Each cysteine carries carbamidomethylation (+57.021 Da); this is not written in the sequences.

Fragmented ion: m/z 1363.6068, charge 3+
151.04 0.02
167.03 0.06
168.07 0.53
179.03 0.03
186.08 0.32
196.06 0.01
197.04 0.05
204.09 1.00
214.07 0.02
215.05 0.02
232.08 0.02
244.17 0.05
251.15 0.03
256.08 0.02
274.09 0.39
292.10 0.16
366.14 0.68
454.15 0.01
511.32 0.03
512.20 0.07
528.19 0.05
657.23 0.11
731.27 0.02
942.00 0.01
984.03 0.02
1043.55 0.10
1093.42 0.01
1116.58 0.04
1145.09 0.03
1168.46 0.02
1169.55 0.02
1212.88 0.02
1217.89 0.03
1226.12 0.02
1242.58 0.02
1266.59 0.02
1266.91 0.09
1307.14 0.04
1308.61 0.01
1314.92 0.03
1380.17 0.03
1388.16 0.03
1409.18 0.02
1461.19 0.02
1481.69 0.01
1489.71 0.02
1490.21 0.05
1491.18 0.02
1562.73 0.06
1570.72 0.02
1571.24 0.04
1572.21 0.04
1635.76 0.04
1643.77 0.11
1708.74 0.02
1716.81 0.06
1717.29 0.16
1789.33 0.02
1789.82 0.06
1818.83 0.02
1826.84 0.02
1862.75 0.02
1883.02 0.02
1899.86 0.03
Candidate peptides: none found

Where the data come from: Protease used: trypsin. Fragmentation type: HCD.